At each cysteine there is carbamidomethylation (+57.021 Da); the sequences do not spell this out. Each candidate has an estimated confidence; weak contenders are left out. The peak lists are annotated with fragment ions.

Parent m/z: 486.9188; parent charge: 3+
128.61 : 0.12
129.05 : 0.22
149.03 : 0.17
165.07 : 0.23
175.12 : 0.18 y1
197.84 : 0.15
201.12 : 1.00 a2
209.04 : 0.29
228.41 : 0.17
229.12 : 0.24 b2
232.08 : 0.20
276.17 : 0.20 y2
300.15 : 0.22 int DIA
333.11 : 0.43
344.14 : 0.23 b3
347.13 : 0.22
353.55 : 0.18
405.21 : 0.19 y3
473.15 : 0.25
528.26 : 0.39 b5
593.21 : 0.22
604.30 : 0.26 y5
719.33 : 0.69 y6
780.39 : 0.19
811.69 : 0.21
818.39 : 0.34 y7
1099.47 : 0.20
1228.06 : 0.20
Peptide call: DLDIALVDAQETR
Reliability: 99%
Modified residues: none; Elemental formula: C61H103N17O24; Explained intensity: 52%; Bonds covered: 9 of 12; Protein match: DNA topoisomerase 1 (topA, A0R5D9); Precursor neutral mass: 1457.735 Da

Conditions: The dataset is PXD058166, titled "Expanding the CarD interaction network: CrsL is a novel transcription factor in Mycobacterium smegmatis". Source organism: Mycolicibacterium smegmatis. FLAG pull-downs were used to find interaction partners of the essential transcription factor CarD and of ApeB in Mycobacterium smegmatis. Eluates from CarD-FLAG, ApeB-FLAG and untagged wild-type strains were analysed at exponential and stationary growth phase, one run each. Recorded for this sample: material: cells; genotype: ApeB-FLAG; treatment: anhydrotetracycline induction; dose: 10 ng/mL anhydrotetracycline; time: exponential phase (6 h); medium: Middlebrook 7H9 with 0.2% glycerol and 0.05% Tween 80; extract: anti-FLAG immunoprecipitation eluate. Enzyme used for proteolysis: trypsin. Spectra were recorded on Orbitrap Fusion Lumos using HCD fragmentation.